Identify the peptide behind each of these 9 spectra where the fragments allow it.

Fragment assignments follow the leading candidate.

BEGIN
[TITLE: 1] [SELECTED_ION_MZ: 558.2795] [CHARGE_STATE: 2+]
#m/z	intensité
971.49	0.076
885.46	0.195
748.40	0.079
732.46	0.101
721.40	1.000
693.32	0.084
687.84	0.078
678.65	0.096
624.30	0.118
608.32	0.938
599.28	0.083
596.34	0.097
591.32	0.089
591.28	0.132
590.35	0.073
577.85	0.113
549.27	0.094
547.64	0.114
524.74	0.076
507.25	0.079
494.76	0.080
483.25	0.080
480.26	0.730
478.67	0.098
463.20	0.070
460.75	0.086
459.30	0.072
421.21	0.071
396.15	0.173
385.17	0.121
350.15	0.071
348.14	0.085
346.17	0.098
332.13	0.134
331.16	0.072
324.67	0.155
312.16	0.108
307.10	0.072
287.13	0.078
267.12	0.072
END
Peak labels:
- 480.26: y4+
- 608.32: y5+
- 721.40: y6+
- 971.49: y8+
- 693.32: b7+
- 591.28: y5-NH3+
- 549.27: precursor-H2O++
- 287.13: int(QGT)
- 421.21: int(GSYL)
Possible identities: {"SGSYLQGTFR": "secure, 99%"}
Neutral mass: 1114.544 Da

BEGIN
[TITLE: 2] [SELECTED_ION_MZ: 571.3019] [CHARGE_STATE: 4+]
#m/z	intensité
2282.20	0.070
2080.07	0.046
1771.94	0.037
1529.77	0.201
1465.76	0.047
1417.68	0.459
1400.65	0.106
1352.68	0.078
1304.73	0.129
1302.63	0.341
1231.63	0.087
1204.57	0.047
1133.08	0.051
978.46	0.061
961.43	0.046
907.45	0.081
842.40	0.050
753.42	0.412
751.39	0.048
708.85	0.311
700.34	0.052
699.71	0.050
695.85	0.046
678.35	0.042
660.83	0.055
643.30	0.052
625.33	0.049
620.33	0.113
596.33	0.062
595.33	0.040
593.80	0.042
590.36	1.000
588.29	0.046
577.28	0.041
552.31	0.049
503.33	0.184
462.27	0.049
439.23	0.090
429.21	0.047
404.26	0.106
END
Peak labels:
- 404.26: y3+
- 503.33: y4+
- 590.36: y5+
- 753.42: y6+
- 1304.73: y11+
- 978.46: b8+
- 1302.63: b11+
- 708.85: b12++
- 1529.77: b13+
- 595.33: y10-H2O++
- 1352.68: b12-CH4SO+
- 700.34: b12-NH3++
- 1465.76: b13-CH4SO+
- 439.23: int(PQVN)
- 552.31: int(PQVNI)
Possible identities: {"WSVHIAM[Oxidation]HPQVNIYSVTRK": "probable, 90%"}
Neutral mass: 2281.178 Da

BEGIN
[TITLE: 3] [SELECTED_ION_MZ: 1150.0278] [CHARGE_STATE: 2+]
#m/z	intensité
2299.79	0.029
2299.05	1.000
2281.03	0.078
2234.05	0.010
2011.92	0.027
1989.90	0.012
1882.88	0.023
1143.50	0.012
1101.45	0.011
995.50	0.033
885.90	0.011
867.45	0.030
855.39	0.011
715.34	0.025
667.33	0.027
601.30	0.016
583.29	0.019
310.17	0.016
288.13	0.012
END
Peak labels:
- 310.17: y2+
- 667.33: y5+
- 867.45: y7+
- 995.50: y8+
- 1882.88: y16+
- 2011.92: y17+
- 288.13: b2+
- 601.30: b5+
- 715.34: b6+
- 1989.90: b17+
- 583.29: b5-H2O+
- 2299.05: precursor+
Possible identities: {"TWELANNM[Oxidation]QEAQSIDEIYK": "probable, 90%"}
Neutral mass: 2298.041 Da

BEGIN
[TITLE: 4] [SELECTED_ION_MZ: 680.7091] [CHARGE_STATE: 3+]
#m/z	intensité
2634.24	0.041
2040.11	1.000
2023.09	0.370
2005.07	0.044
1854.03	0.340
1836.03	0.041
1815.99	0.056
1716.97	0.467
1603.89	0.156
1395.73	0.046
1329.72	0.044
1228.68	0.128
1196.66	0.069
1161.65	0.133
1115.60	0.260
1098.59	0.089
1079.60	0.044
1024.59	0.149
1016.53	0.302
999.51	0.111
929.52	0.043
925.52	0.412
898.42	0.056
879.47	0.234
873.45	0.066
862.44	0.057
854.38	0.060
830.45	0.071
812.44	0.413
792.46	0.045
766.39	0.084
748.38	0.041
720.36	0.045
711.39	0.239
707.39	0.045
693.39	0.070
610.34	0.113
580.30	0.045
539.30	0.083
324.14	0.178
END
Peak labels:
- 539.30: y5+
- 610.34: y6+
- 711.39: y7+
- 812.44: y8+
- 925.52: y9+
- 1024.59: y10+
- 1161.65: y11+
- 1603.89: y15+
- 1716.97: y16+
- 1854.03: y17+
- 324.14: b2+
- 766.39: b6+
- 879.47: b7+
- 1016.53: b8+
- 1115.60: b9+
- 1228.68: b10+
- 1329.72: b11+
- 1836.03: y17-H2O+
- 748.38: b6-H2O+
- 2040.11: precursor+
Possible identities: {"WHIDTILHVLTTAGAHVR": "secure, 99%"}
Neutral mass: 2039.105 Da

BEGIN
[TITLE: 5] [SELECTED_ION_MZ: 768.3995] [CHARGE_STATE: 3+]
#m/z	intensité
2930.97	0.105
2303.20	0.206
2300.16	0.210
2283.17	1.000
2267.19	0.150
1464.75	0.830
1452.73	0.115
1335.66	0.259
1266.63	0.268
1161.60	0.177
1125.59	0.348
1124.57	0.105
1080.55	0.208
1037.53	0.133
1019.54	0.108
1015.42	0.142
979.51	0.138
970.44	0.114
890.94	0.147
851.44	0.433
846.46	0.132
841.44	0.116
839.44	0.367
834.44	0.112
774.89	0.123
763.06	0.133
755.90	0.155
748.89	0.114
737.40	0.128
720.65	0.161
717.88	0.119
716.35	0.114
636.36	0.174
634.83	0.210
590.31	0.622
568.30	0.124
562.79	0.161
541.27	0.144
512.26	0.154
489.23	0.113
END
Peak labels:
- 636.36: y6+
- 737.40: y7+
- 851.44: y8+
- 1037.53: y10+
- 1124.57: y11+
- 562.79: y11++
- 1464.75: y15+
- 839.44: b9+
- 512.26: b11++
- 1080.55: b12+
- 590.31: b13++
- 1266.63: b14+
- 1452.73: b16+
- 834.44: b18++
- 1019.54: y10-H2O+
- 1161.60: b13-H2O+
- 1335.66: b15-H2O+
- 717.88: b16-H2O++
- 774.89: b17-H2O++
Possible identities: {"GRAPVSPSSPSGVSSVNTSVTTTK": "probable, 90%"}
Neutral mass: 2302.177 Da

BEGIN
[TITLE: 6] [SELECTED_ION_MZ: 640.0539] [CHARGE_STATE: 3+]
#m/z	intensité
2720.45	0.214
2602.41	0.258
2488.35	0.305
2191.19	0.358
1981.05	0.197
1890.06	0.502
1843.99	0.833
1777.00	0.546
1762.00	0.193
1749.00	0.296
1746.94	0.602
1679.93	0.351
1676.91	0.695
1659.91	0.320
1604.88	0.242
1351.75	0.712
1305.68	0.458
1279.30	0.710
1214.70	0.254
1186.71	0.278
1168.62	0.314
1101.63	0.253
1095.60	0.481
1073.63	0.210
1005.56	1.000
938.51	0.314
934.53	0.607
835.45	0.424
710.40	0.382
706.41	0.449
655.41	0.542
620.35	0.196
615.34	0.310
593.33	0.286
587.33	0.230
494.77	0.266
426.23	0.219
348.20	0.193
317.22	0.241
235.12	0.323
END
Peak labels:
- 317.22: y3+
- 655.41: y7+
- 710.40: b7+
- 938.51: b9+
Possible identities: {"HALAGLFVEILVPVAAAVK": "uncertain, 60%"}
Neutral mass: 1917.140 Da

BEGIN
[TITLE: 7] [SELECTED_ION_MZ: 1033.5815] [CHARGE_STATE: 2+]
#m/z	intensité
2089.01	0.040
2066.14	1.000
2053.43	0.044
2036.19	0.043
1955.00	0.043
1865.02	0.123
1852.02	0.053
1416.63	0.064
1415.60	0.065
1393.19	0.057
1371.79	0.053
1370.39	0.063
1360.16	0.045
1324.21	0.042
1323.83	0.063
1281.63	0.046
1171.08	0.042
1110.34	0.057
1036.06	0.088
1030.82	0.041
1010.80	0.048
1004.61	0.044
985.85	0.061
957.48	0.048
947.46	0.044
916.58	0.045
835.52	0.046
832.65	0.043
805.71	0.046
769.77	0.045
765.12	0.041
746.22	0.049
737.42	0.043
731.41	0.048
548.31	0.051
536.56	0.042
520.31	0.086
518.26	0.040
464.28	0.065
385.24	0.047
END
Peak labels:
- 464.28: y4+
- 1004.61: y10+
- 1852.02: y18+
- 385.24: b4+
- 548.31: b5+
- 520.31: a5+
- 2066.14: precursor+
Possible identities: {"ITLGYTQADVGLTLGVLFGK": "probable, 90%"}
Neutral mass: 2065.148 Da

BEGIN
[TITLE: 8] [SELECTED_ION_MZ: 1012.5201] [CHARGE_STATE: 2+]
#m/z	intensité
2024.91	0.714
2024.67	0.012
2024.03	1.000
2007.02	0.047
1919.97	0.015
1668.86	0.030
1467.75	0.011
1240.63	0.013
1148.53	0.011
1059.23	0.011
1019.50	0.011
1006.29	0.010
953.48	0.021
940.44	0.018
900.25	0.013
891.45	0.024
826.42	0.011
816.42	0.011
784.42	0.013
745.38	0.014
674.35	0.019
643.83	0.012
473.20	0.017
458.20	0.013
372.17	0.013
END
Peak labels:
- 674.35: y5+
- 745.38: y6+
- 816.42: y7+
- 953.48: y8+
- 1240.63: y11+
- 1467.75: y13+
- 784.42: b7+
- 2024.03: precursor+
Possible identities: {"NELTVQVSSLHAALEQER": "probable, 90%"}
Neutral mass: 2023.026 Da

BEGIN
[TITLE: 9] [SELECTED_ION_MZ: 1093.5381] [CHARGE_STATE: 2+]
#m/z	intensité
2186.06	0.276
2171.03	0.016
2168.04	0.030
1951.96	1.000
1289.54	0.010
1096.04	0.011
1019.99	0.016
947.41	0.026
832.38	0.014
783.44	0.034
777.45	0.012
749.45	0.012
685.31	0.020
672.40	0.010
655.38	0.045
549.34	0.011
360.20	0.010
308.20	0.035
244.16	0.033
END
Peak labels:
- 244.16: y2+
- 685.31: y5+
- 832.38: y6+
- 947.41: y7+
- 1951.96: y16+
- 1019.99: y17++
- 655.38: b6+
- 783.44: b7+
- 2186.06: precursor+
- 308.20: int(PPI)
- 549.34: int(PPILQ)
Possible identities: {"FSPPILQLDEVDFYYDPK": "probable, 90%"}
Neutral mass: 2185.062 Da

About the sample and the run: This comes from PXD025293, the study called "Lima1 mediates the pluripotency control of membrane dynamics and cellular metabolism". Sample origin: Mus musculus. The study examines the role of Lima1 in mouse embryos and pluripotent stem cells, including its control by the naive pluripotency circuit and its function in membrane blebbing and mitochondrial energetics. This proteomics dataset identifies potential Lima1 interactors by proximity-dependent biotinylation followed by enrichment of biotinylated peptides. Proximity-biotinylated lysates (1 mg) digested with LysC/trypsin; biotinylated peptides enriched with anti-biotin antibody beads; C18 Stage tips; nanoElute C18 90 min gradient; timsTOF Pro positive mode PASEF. Cleavage enzyme: trypsin. Instrument | timsTOF Pro. Fragments with a clear isotope pattern were recalculated as singly charged ions.